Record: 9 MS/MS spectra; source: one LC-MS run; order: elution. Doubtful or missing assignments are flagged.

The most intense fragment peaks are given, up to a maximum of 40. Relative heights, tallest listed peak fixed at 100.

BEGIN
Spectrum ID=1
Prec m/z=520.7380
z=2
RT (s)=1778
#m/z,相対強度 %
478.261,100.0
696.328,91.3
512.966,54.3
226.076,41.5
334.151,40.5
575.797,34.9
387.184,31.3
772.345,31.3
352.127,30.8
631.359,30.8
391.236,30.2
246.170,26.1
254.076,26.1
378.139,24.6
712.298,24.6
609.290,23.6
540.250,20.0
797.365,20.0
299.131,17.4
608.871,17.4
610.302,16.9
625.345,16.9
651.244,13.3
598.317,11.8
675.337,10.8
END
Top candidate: ENTSMSPFK, probability 90%
Elemental formula: C44H69N11O16S
Theoretical neutral mass: 1039.4644 Da
Protein: Carbamoyltransferase (Fjoh_3910, A5FCZ2)
Position in protein: 149-157
Peaks accounted for: {"391.24": "y3 +PFK", "478.26": "y4 +S", "696.33": "y6 +SM"}

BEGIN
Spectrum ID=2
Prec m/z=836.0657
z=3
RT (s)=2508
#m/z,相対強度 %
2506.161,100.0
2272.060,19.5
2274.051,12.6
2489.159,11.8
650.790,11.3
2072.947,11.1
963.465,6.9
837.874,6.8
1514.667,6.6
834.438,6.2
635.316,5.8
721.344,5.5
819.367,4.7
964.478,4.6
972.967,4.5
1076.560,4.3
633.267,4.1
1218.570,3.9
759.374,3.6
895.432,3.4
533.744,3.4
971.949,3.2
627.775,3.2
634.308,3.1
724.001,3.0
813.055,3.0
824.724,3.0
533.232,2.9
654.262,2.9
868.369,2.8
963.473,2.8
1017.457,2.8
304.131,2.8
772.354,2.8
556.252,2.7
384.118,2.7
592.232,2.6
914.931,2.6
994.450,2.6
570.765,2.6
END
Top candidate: AYSLENQHQNNMIELSDESKR, probability 90%
Elemental formula: C103H164N32O39S
Theoretical neutral mass: 2505.1554 Da
Protein: ATP-binding cassette, subfamily B (SAMN05444388_10661, A0A1M5PVC2)
Position in protein: 225-245
Peaks accounted for: {"634.31": "y5", "721.34": "y6 +S", "834.44": "y7 +L", "963.47": "y8 +E", "1076.56": "y9 +I", "914.93": "y15++", "971.95": "y16++ +N", "2272.06": "y19 +SLE", "772.35": "b13++", "994.45": "b17++", "304.13": "b3-H2O", "2506.16": "precursor"}

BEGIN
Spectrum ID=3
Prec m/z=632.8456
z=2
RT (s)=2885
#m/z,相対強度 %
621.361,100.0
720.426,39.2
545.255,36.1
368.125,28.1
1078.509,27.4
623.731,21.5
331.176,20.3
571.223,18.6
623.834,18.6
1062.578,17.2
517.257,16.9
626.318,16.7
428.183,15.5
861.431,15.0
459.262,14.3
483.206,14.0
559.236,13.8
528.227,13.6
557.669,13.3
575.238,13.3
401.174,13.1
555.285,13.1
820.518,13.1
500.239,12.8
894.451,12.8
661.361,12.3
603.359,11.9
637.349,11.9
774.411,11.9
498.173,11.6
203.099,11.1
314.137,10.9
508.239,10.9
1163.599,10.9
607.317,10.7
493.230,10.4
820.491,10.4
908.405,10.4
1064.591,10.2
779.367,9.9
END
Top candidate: TTENVVPLTYK, probability 90%
Elemental formula: C57H93N13O19
Theoretical neutral mass: 1263.6711 Da
Protein: Galactose mutarotase (SAMN05444388_104141, A0A1M5ME32)
Position in protein: 183-193
Peaks accounted for: {"621.36": "y5", "720.43": "y6 +V", "1062.58": "y9 +ENV", "203.10": "b2 +TT", "545.26": "b5 +ENV", "314.14": "b3-H2O", "528.23": "b5-NH3", "626.32": "b6-H2O", "517.26": "a5", "623.83": "precursor-H2O++"}

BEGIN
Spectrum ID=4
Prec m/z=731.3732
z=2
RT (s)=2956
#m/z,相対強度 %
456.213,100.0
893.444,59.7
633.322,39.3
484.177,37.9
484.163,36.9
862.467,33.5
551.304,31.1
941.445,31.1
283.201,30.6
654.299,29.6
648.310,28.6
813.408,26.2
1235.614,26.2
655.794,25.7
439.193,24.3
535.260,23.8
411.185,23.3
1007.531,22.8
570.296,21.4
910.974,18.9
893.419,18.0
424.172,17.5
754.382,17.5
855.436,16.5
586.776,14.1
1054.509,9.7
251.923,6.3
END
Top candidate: INNNLPYIESER, probability 90%
Elemental formula: C63H100N18O22
Theoretical neutral mass: 1460.7260 Da
Protein: DUF4272 domain-containing protein (Fjoh_4073, A5FCI8)
Position in protein: 209-220
Peaks accounted for: {"633.32": "y5", "893.44": "y7 +PY", "456.21": "b4", "439.19": "b4-NH3", "551.30": "b5-H2O", "1054.51": "b9-NH3"}

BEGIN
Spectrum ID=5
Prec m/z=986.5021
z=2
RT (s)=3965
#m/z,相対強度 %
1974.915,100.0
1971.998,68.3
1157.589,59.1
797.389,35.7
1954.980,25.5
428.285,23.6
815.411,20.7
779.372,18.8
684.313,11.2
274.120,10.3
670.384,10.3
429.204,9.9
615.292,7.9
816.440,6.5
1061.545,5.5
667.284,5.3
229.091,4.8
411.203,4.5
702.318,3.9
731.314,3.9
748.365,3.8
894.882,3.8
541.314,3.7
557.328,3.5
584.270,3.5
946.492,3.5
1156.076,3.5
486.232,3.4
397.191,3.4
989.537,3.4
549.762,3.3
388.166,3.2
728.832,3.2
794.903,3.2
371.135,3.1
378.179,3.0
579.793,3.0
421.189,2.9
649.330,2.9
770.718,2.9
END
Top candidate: AMALNNSIPNEFNQPAIK, probability 90%
Elemental formula: C86H138N24O27S
Theoretical neutral mass: 1970.9884 Da
Protein: Lipoprotein (SAMN05444388_101747, A0A1M5H8S4)
Position in protein: 97-114
Peaks accounted for: {"428.29": "y4", "670.38": "y6 +NQ", "946.49": "y8 +EF", "1157.59": "y10 +PN", "274.12": "b3 +AMA", "615.29": "b6 +LNN", "702.32": "b7 +S", "815.41": "b8 +I", "684.31": "b7-H2O", "797.39": "b8-H2O", "1972.00": "precursor", "429.20": "internal LNNS"}

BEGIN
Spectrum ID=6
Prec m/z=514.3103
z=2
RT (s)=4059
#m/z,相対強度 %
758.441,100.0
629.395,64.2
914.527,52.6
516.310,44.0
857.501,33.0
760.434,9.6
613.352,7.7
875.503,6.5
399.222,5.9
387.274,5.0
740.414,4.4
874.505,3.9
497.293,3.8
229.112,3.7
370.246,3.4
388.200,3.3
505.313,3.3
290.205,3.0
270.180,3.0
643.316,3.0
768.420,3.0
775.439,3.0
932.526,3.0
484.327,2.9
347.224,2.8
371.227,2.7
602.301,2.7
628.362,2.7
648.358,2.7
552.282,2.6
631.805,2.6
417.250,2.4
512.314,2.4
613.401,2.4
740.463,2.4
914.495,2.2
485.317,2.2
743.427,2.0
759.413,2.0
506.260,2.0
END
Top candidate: LGVELEVLR, probability 99%
Elemental formula: C46H82N12O14
Theoretical neutral mass: 1026.6073 Da
Protein: Adenosylhomocysteinase (ahcY, A5FJK3)
Position in protein: 408-416
Peaks accounted for: {"387.27": "y3 +VLR", "516.31": "y4 +E", "629.40": "y5 +L", "758.44": "y6 +E", "857.50": "y7 +V", "914.53": "y8 +G", "270.18": "b3 +LGV", "399.22": "b4 +E", "512.31": "b5 +L", "740.41": "b7 +EV", "370.25": "y3-NH3", "371.23": "a4", "505.31": "precursor-H2O++"}

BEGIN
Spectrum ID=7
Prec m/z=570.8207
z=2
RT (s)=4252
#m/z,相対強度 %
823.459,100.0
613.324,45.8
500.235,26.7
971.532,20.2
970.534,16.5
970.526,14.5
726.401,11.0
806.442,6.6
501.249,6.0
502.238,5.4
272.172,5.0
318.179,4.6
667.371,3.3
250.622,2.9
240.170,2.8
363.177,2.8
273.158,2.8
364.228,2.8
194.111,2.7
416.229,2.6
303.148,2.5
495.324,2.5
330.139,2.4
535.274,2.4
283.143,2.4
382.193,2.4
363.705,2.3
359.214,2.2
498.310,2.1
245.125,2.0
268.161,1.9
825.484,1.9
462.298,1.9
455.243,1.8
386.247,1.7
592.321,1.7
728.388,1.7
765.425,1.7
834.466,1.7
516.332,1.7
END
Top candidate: VAFVKFMNGK, probability 70%
Peaks accounted for: {"970.53": "y8", "318.18": "b3 +VAF", "823.46": "b7", "806.44": "b7-NH3"}

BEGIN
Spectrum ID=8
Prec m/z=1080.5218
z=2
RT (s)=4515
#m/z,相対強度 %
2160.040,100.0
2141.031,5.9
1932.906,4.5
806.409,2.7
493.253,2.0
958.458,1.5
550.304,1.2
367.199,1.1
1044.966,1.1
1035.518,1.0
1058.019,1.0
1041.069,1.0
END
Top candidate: NIHQAEIDSSC[+57.0215]ELIDFLR, probability 60%
Peaks accounted for: {"550.30": "y4", "1932.91": "y16", "493.25": "b4", "806.41": "b7 +AEI", "958.46": "y16-NH3++", "2160.04": "precursor"}

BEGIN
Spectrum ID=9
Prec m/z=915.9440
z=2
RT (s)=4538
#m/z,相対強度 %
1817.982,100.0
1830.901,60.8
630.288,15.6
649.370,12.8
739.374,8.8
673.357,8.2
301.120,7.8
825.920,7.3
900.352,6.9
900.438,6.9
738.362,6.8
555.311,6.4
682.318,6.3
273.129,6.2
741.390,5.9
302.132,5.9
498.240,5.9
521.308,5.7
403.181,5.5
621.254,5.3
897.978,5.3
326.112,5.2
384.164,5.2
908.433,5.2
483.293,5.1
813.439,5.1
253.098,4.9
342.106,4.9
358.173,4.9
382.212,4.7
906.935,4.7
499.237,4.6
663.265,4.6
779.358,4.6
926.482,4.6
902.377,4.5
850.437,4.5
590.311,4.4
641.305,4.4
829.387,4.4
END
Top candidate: NWTLDGFANYQFVQK, probability 90%
Elemental formula: C86H119N21O24
Theoretical neutral mass: 1829.8737 Da
Protein: Uncharacterized protein (SAMN05444388_11161, A0A1M5TBR5)
Position in protein: 548-562
Peaks accounted for: {"521.31": "y4", "649.37": "y5 +Q", "926.48": "y7 +NY", "630.29": "b5", "384.16": "b3-H2O", "498.24": "b4-NH3", "906.94": "precursor-H2O++"}

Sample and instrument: Sample: Flavobacterium johnsoniae. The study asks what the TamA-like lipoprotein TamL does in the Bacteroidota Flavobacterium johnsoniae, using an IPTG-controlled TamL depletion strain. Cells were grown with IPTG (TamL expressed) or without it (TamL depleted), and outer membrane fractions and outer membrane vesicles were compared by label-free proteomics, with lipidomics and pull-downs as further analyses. Experimental condition: medium: CYE medium. Proteolysis: trypsin. Spectra were acquired on timsTOF Pro.